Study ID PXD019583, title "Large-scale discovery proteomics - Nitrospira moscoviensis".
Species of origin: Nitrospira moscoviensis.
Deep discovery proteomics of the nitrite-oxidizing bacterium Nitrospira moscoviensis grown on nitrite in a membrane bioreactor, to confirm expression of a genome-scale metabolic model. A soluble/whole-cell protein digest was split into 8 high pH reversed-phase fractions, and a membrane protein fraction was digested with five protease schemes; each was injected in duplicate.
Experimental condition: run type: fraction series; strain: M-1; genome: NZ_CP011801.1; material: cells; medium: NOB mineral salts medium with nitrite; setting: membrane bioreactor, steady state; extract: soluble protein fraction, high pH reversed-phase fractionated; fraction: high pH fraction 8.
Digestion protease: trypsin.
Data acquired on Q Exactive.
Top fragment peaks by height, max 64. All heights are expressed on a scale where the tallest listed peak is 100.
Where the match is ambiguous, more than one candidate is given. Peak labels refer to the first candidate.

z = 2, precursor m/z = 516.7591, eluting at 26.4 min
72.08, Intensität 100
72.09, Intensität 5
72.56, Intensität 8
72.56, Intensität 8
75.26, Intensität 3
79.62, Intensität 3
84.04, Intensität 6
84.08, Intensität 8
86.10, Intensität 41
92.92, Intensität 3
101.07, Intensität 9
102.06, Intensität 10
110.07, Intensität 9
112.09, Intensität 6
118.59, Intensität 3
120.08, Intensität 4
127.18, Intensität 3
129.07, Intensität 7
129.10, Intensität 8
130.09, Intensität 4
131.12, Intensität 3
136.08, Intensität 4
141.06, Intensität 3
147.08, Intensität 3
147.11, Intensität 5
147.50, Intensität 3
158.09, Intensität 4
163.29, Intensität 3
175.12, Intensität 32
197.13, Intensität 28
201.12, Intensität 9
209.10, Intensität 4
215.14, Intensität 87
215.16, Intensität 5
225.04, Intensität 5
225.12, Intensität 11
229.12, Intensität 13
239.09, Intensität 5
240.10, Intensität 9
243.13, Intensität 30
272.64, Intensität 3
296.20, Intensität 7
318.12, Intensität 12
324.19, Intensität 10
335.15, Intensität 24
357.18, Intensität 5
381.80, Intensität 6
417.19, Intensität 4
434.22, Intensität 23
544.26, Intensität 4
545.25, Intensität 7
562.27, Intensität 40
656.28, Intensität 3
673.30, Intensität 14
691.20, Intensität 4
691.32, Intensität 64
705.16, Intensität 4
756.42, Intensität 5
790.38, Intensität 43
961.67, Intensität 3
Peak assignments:
72.08  immonium V
84.04  immonium E-H2O
86.10  immonium L/I
101.07  immonium Q
102.06  a1
112.09  immonium R-NH3
158.09  y1-NH3
175.12  y1
201.12  int. VE-CO
215.14  a2
225.12  b2-H2O
229.12  int. VE
243.13  b2
318.12  y2-NH3
324.19  b3-H2O
335.15  y2
357.18  int. VEQ
417.19  y3-NH3
434.22  y3
545.25  y4-NH3
562.27  y4
673.30  y5-H2O
691.32  y5
790.38  y6
Putative IDs:
1) ELVEQVC(+57.02)R (99%)
Molecular formula: C42H73N13O15S
Monoisotopic mass: 1031.5070 Da
Explained intensity: 76%
Bonds covered: 6 of 7
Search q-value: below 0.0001
From protein: Probable inorganic carbon transporter subunit DabA (dabA, A0A0K2GK39)
Organism: Nitrospira moscoviensis
Measured neutral mass: 1031.504 Da
Stretches of unproven order: E1-L2